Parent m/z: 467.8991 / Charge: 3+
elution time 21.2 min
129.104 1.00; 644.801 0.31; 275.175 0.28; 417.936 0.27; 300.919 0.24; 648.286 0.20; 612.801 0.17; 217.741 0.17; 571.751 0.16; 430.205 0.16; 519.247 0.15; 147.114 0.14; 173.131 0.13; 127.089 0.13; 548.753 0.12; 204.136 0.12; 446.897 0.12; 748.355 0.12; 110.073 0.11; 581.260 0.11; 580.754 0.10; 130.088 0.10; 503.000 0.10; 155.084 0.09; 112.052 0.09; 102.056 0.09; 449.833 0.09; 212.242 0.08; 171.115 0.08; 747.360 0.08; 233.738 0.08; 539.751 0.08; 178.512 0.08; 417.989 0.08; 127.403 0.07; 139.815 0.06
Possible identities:
* IKEM(+15.99)HVEEDAGK 99%
Precursor mass error: +10.6 ppm
Share of listed intensity explained: 61%
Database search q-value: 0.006
Neutral mass: 1400.675 Da
Interpreted peaks: 102.056 -> immonium E, 110.073 -> immonium H, 129.104 -> y1-18, 130.088 -> y1-17, 147.114 -> y1, 204.136 -> y2, 275.175 -> y3, 430.205 -> y11(3+), 519.247 -> y5, 548.753 -> y10-64(2+), 571.751 -> y10-18(2+), 580.754 -> y10(2+), 581.260 -> y10(2+) 13C, 612.801 -> y11-64(2+), 644.801 -> y11(2+), 648.286 -> y6, 747.360 -> y7

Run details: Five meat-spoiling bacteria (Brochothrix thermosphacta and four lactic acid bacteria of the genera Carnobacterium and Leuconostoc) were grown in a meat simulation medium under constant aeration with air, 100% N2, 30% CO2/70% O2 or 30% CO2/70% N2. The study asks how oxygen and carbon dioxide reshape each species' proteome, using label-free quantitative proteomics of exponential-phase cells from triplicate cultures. Recorded for this sample: material: bacterial cells; medium: meat simulation medium; time: exponential growth phase. Digestion was done with trypsin. Peptides were fragmented with HCD and the spectra were recorded on Q Exactive HF-X.